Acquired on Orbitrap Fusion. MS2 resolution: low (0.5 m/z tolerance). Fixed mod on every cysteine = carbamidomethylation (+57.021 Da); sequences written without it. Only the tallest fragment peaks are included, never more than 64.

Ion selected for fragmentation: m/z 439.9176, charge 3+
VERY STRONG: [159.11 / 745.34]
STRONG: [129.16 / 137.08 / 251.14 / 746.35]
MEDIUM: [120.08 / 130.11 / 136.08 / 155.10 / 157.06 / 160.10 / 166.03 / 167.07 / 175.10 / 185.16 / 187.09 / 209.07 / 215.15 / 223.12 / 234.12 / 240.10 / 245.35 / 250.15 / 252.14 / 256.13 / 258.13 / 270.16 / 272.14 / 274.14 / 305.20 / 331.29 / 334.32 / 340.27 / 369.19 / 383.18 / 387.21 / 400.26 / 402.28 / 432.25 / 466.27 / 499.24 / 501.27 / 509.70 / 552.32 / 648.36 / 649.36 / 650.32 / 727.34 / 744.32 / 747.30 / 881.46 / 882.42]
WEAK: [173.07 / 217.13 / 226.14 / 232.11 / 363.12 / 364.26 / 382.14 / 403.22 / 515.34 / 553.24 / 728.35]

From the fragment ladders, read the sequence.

A neutral mass of 1316.731 Da follows from the precursor at m/z 439.9176 with charge 3+.

y ions in order from the C-terminus, measured from water plus a proton (19.018):
y 185.16: +166.14 = a gap, not read here
y 272.14: +86.98 = S
y 400.26: +128.12 = K/Q
y 501.27: +101.01 = T
y 648.36: +147.09 = F
y 745.34: +96.98 = P
y 881.46: +136.12 = a gap, not read here
From the end of the y ladder to the whole peptide (MH+): 436.28 = a gap, not read here

Partial sequence: [gap 436.28][gap 136.12]PFT(K/Q)S[gap 166.14].

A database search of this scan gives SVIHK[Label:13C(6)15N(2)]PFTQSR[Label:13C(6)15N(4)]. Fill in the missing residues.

436.28 Da is SVIH, whose residues add up to 436.243.
136.12 Da is K[Label:13C(6)15N(2)], whose residues add up to 136.109.
166.14 Da is R[Label:13C(6)15N(4)], whose residues add up to 166.109.
Whole peptide: calculated 1316.732 Da, measured 1316.731.

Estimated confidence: very high
Identified fragments:
| m/z | ion |
|---|---|
| 745.34 | y6 |
| 159.11 | a2 |
| 137.08 | y2++ |
| 746.35 | y6 isotope |
| 251.14 | y4++ |
| 881.46 | y7 |
| 185.16 | y1 |
| 187.09 | b2 |
| 501.27 | y4 |
| 432.25 | y7-H2O++ |
| 120.08 | Imm-F |
| 727.34 | y6-H2O |
| 648.36 | y5 |
| 882.42 | y7 isotope |
| 400.26 | y3 |
| 509.70 | y8++ |
| 272.14 | y2 |
| 383.18 | y3-NH3 |